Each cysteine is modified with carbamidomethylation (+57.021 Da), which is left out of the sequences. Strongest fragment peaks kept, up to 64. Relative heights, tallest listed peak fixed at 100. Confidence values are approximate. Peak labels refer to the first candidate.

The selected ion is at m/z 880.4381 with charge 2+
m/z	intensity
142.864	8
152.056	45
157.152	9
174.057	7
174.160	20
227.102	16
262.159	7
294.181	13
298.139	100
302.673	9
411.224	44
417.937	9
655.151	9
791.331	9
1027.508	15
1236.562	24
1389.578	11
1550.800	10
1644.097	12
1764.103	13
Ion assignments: y2 +FK 294.181; y10 1236.562; b2 +[Formyl]-TP 227.102; b3 +A 298.139; b4 +L 411.224
Best candidate: [Formyl]-TPALIFEHVNNSDFK
Confidence in the match: 0.30
Could also be: T[Formyl]PALIFEHVNNSDFK, probability 0.10
Positional isomers that this scan does not fully resolve.
Measured neutral mass: 1758.862 Da

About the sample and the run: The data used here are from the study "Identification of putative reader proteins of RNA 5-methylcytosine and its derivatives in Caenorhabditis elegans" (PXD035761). Sample species: Caenorhabditis elegans. enzyme=trypsin. Analysis was carried out on Q Exactive. The peak lists were processed by MaxQuant, which moves fragments of known charge to their 1+ m/z.